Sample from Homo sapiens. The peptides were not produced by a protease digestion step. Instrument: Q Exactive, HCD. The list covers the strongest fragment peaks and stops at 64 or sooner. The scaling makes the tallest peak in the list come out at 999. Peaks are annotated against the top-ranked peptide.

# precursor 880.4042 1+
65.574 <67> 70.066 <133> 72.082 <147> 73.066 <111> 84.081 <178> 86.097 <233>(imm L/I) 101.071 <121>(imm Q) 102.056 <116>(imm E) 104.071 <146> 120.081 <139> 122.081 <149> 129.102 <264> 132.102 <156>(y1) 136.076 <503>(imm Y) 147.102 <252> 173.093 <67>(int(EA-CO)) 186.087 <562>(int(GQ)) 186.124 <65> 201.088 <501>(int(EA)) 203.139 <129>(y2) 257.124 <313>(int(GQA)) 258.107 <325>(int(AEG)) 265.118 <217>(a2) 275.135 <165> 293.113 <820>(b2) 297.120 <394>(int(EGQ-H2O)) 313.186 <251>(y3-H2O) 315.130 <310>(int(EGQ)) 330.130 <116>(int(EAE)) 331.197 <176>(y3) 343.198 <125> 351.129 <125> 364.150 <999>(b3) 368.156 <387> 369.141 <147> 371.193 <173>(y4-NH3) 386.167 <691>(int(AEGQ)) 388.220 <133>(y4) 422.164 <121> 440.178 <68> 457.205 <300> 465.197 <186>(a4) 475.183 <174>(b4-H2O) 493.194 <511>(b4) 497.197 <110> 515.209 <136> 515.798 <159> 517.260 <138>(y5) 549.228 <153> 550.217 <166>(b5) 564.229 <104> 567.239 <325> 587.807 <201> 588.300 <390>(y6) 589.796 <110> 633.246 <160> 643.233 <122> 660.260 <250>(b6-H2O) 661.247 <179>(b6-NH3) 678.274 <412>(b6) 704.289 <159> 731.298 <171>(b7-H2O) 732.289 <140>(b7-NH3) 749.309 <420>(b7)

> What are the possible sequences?
YEAEGQAL, high, 99%

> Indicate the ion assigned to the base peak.
m/z: 364.150 | Ion: b3 | Description: the first 3 residues (YEA), charge 1+

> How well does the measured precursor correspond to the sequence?
The m/z should be 880.4047 in theory, so the error is -0.6 ppm.